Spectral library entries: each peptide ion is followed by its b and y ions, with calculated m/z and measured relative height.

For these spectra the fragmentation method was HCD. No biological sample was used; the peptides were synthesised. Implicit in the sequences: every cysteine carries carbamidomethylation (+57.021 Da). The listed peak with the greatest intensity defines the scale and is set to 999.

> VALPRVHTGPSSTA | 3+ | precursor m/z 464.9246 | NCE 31
171.113	999	b2
191.103	550	y2
284.197	176	b3
387.243	113	b7++
437.767	125	b8++
466.277	514	b9++
514.804	333	b10++
537.351	37	b5
555.289	105	y11++
558.320	650	b11++
601.836	162	b12++
611.831	50	y12++
636.419	55	b6
647.349	58	y13++
773.478	495	b7
874.526	174	b8
931.547	398	b9

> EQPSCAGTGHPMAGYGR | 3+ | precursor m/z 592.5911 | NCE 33
175.119	59	y1
232.140	17	y2
258.108	166	b2
376.181	145	y7++
395.204	13	y3
444.711	45	y8++
452.225	114	y4
523.262	171	y5
523.745	16	y10++
552.256	193	y11++
587.775	170	y12++
654.303	66	y6
667.790	236	y13++
711.306	343	y14++
751.356	999	y7
759.832	635	y15++
888.414	81	y8
945.436	145	y9
1046.484	50	y10
1103.505	125	y11
1174.542	82	y12

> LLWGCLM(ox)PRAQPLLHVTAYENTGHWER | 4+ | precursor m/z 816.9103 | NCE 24
175.119	87	y1
227.175	353	b2
304.162	33	y2
413.255	70	b3
470.276	56	b4
490.241	32	y3
684.321	63	y5
731.839	40	y12++
743.391	30	b6
776.910	28	b13++
792.405	150	y20+++
800.369	165	y13++
833.452	29	b14++
841.417	87	y21+++
856.911	31	y14++
879.111	86	y22+++
880.114	42	b23+++
890.426	58	b7
899.412	64	y7
932.455	139	y23+++
951.462	602	y24+++
961.979	46	y16++
987.479	45	b8
1013.489	999	y25+++
1028.454	69	y8
1051.183	79	y26+++
1191.518	59	y9
1262.555	58	y10
1363.603	113	y11
1462.671	29	y12

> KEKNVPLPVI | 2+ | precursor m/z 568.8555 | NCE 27
132.102	149	y1
231.170	48	y2
258.145	19	b2
328.223	728	y3
348.706	67	b6++
386.240	38	b3
405.248	108	b7++
440.287	45	y8++
441.307	26	y4
453.774	508	b8++
503.308	528	b9++
538.360	112	y5
599.351	247	b5
696.404	173	b6
809.488	999	b7
879.566	40	y8
1008.609	51	y9

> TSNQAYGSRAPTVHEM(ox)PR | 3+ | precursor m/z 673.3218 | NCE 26
175.119	24	y1
189.087	97	b2
303.130	49	b3
343.158	112	y5++
392.692	34	y6++
431.188	105	b4
491.742	68	y8++
502.226	113	b5
518.744	44	b10++
548.250	64	y4
648.828	36	y11++
665.289	107	b6
667.328	303	b13++
677.338	599	y12++
685.309	121	y5
735.858	34	b14++
758.870	987	y13++
784.377	38	y6
794.388	999	y14++
800.379	57	b15++
858.418	380	y15++
915.439	427	y16++
958.955	38	y17++
965.444	69	b9
982.477	67	y8
1036.481	31	b10
1333.650	36	b13

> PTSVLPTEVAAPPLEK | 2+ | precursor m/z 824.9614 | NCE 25
147.113	42	y1
199.108	94	b2
276.155	18	y2
286.140	95	b3
385.208	412	b4
486.292	18	y4
498.292	561	b5
576.319	75	y11++
583.345	450	y5
595.345	28	b6
632.861	50	y12++
654.382	82	y6
696.393	10	b7
725.419	83	y7
725.911	11	y14++
776.435	7	y15++
924.504	28	b9
953.530	36	y9
995.541	34	b10
1054.578	36	y10
1066.578	104	b11
1151.631	999	y11
1264.715	155	y12
1363.783	25	y13
1450.815	45	y14
1551.863	11	y15

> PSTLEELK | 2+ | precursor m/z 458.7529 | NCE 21
147.113	275	y1
185.092	634	b2
260.197	671	y2
286.140	110	b3
389.239	118	y3
399.224	67	b4
518.282	197	y4
528.266	87	b5
631.366	254	y5
657.309	363	b6
732.414	857	y6
770.393	96	b7
819.446	999	y7

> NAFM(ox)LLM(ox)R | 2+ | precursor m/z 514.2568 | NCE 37
175.119	458	y1
186.087	980	b2
274.665	35	y4++
322.154	345	y2
333.156	568	b3
348.183	72	y5++
421.717	128	y6++
435.238	628	y3
480.191	76	b4
548.323	999	y4
593.275	12	b5
695.358	539	y5
706.359	17	b6
842.426	213	y6
853.395	7	b7
913.463	18	y7

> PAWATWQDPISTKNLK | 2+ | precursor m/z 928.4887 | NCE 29
147.113	262	y1
169.097	309	b2
260.197	145	y2
355.176	472	b3
426.214	503	b4
603.382	172	y5
690.414	249	y6
844.444	524	y14++
900.551	999	y8
956.426	310	b8
1015.578	278	y9
1143.637	316	y10
1329.716	380	y11
1430.764	514	y12
1501.801	183	y13

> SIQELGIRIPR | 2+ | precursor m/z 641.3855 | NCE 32
175.119	426	y1
201.123	322	b2
272.172	543	y2
329.182	333	b3
385.256	267	y3
412.777	999	y7++
458.225	341	b4
477.298	46	y8++
541.327	451	y9++
571.309	52	b5
597.870	143	y10++
711.462	202	y6
897.515	324	b8
953.589	171	y8
1010.599	339	b9
1081.648	156	y9
1107.652	244	b10

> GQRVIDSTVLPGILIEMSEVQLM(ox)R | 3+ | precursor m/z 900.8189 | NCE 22
175.119	286	y1
322.154	277	y2
435.238	485	y3
535.304	106	b10++
563.297	637	y4
612.341	117	b12++
662.365	429	y5
668.883	545	b13++
669.368	612	b6
725.425	531	b14++
781.967	353	b15++
791.408	433	y6
816.428	412	y14++
846.488	274	b16++
872.970	133	y15++
878.440	773	y7
912.008	146	b17++
956.516	540	b9
1009.481	461	y8
1069.580	999	b20++
1069.600	999	b10
1138.523	503	y9
1251.607	455	y10
1336.758	130	b13
1364.691	107	y11
1631.849	104	y14